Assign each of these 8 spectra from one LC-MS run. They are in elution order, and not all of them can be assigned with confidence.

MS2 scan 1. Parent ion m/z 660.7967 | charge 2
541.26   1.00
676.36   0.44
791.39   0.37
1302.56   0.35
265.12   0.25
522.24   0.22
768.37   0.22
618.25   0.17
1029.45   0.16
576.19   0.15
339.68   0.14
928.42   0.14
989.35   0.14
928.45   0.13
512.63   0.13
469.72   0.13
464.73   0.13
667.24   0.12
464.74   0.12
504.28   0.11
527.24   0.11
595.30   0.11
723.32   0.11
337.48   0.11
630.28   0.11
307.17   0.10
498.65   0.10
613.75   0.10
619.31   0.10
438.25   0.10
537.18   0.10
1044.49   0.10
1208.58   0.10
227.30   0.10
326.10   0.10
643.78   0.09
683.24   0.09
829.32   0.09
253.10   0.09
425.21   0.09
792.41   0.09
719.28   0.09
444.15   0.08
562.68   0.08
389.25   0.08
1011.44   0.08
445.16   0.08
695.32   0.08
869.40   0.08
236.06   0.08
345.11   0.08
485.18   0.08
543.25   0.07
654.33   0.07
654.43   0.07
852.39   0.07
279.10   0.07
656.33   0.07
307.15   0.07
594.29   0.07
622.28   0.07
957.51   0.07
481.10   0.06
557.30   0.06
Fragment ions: 389.25 y3, 464.73 y8^2, 504.28 y4, 522.24 y9^2, 557.30 y5-18, 676.36 y6, 791.39 y7, 928.45 y8
Call: NYDHDTADTIR [very high]
Backbone bonds with an ion: 6 of 10; Neutral mass: 1319.579 Da

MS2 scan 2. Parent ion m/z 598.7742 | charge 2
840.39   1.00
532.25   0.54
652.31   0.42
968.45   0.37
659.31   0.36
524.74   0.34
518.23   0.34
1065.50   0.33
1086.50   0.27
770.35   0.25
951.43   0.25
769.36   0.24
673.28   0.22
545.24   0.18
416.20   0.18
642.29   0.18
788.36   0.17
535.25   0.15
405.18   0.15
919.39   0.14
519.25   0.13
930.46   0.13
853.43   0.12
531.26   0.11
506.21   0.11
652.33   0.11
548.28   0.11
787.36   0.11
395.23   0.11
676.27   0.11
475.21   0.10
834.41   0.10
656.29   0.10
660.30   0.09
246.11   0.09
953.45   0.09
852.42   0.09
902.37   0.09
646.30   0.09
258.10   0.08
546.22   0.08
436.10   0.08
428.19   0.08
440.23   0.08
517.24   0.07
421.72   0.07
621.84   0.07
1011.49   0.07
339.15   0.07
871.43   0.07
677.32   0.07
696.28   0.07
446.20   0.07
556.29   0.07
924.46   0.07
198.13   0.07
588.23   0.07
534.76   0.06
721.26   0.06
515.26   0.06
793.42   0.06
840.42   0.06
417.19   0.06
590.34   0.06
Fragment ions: 339.15 b3-18, 405.18 FQE internal, 428.19 b4, 517.24 y4-18, 518.23 y4-17, 524.74 y9-17^2, 535.25 y4, 659.31 PQASFQ internal, 769.36 y6, 840.39 y7, 902.37 b8-17, 919.39 b8, 951.43 y8-17, 968.45 y8, 1065.50 y9
Call: MPQASFQEMK [very high]
Backbone bonds with an ion: 6 of 9; Neutral mass: 1195.534 Da

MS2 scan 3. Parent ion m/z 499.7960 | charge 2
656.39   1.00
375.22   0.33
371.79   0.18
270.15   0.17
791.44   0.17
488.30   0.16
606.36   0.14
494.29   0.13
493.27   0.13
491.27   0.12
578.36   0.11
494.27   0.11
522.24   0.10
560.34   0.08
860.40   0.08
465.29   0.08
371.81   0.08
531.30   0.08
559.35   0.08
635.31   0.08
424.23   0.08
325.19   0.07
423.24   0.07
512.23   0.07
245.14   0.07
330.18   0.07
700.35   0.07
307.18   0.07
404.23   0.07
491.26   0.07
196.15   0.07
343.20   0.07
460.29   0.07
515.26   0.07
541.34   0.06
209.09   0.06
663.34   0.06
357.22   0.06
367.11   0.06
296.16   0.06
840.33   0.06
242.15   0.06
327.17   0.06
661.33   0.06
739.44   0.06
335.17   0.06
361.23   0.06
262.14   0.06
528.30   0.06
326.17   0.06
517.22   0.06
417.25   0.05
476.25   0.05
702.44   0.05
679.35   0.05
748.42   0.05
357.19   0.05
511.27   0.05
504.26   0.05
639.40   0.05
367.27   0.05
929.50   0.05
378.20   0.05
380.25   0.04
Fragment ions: 242.15 b2, 262.14 y2, 270.15 TPA internal, 325.19 b3-18, 326.17 b3-17, 343.20 b3, 357.22 y3-18, 375.22 y3, 488.30 y4, 493.27 b5-18, 494.27 b5-17, 541.34 y5-18, 559.35 y5, 606.36 b6-18, 656.39 y6, 739.44 y7-18
Call: QLTPAILDK [very high]
Backbone bonds with an ion: 6 of 8; Neutral mass: 997.577 Da

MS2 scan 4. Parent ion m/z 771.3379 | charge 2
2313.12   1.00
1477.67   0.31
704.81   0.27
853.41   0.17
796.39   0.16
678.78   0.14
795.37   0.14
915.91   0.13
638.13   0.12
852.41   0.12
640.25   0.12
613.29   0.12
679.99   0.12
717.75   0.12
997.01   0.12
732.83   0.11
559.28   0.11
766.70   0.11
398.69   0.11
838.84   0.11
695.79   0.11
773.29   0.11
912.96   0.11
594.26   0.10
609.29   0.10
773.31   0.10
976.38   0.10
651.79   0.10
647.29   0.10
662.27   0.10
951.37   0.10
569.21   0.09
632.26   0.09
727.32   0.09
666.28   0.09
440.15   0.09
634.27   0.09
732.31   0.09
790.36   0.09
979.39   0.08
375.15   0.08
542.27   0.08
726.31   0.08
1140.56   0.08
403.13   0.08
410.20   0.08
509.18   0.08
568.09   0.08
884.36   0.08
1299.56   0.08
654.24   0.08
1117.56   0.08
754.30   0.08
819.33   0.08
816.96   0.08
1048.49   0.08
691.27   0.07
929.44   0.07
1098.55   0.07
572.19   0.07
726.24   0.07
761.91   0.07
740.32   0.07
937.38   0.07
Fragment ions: 375.15 a3, 403.13 b3, 594.26 y4-17, 795.37 y6, 852.41 y7, 1299.56 y10
Call: NQC[Carbamidomethyl]TWGPSYIC[Carbamidomethyl]R [high]
Backbone bonds with an ion: 4 of 11; Neutral mass: 1540.661 Da

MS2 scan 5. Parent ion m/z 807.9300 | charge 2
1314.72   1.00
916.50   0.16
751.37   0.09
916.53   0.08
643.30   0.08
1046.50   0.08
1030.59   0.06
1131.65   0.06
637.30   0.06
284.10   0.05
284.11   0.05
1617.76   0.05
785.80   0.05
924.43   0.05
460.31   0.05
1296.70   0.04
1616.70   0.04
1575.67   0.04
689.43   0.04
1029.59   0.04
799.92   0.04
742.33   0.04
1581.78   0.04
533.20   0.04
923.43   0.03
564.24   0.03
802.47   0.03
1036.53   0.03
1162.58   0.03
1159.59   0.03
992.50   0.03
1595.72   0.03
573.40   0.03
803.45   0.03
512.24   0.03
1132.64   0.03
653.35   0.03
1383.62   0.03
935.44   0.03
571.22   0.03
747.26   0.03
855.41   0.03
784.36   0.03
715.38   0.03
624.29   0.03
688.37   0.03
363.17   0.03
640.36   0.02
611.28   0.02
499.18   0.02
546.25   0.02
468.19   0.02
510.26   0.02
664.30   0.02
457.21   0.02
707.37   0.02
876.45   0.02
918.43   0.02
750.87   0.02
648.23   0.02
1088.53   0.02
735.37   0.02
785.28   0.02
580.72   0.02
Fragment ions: 284.10 b2-17, 460.31 y4, 468.19 b4-17, 573.40 y5, 802.47 y7, 916.50 y8, 1029.59 y9, 1296.70 y12-18, 1314.72 y12
Call: WNPSTINNDISLIK [high]
Backbone bonds with an ion: 6 of 13; Neutral mass: 1613.845 Da

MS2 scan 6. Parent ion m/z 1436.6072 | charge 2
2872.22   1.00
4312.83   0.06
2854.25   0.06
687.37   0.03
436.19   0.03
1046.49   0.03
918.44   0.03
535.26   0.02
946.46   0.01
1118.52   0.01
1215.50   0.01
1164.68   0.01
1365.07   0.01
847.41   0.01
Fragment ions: 436.19 y3, 535.26 y4, 687.37 b6, 847.41 b7, 918.44 b8, 946.46 y9, 1046.49 b10, 1118.52 y11, 1215.50 y24^2, 2872.22 prec
Call: ITDLMIC[Carbamidomethyl]AGADGASSC[Carbamidomethyl]MGDSGGPLVC[Carbamidomethyl]EK [high]
Backbone bonds with an ion: 9 of 27; Neutral mass: 2871.200 Da

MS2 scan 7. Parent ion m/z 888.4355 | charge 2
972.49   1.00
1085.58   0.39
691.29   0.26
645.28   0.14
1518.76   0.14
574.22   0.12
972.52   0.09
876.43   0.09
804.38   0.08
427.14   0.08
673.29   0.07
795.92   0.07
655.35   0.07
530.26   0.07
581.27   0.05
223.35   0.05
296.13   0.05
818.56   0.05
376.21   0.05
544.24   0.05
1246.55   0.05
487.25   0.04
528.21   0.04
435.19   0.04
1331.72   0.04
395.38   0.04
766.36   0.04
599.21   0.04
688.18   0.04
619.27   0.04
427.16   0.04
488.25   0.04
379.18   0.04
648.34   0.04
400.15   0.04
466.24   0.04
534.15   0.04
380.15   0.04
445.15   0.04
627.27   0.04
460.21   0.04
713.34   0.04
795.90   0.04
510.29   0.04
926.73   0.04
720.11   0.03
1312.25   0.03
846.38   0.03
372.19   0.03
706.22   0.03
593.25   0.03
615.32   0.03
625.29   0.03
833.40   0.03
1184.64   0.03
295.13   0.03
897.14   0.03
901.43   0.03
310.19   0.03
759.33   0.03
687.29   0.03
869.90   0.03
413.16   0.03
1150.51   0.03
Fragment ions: 427.14 b4-18, 445.15 b4, 574.22 b5-18, 655.35 y5, 673.29 b6-18, 691.29 b6, 804.38 b7, 901.43 b8, 972.49 y8, 1085.58 y9, 1184.64 y10, 1331.72 y11
Call: EEGEFVIPGYGYFIR [high]
Backbone bonds with an ion: 6 of 14; Neutral mass: 1774.856 Da

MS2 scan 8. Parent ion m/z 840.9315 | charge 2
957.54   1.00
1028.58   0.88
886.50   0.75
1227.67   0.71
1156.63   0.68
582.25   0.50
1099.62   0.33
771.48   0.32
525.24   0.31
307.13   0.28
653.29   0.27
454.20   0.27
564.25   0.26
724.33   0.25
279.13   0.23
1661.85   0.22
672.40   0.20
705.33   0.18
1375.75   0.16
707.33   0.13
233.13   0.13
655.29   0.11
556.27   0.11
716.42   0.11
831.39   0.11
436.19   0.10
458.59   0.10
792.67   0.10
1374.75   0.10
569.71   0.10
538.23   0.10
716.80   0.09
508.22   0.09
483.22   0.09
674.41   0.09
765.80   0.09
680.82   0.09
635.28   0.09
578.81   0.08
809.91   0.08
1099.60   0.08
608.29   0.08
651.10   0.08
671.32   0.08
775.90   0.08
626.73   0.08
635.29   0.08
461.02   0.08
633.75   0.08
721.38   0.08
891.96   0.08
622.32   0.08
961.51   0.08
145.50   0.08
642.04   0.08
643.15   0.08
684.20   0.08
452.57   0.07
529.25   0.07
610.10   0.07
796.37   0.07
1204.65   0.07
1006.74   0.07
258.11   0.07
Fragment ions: 436.19 b4-18, 454.20 b4, 564.25 b5-18, 582.25 b5, 635.28 b6-18, 653.29 b6, 1028.58 y8, 1099.62 y9, 1227.67 y10
Call: QHMGQAGRERVQQR [low]
Neutral mass: 1679.848 Da

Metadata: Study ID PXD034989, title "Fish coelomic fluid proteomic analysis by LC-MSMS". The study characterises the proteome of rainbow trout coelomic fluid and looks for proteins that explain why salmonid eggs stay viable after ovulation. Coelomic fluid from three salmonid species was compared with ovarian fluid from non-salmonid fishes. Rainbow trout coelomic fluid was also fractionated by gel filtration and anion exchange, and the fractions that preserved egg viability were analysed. Proteins were subjected to digestion with trypsin. Data were collected on timsTOF Pro.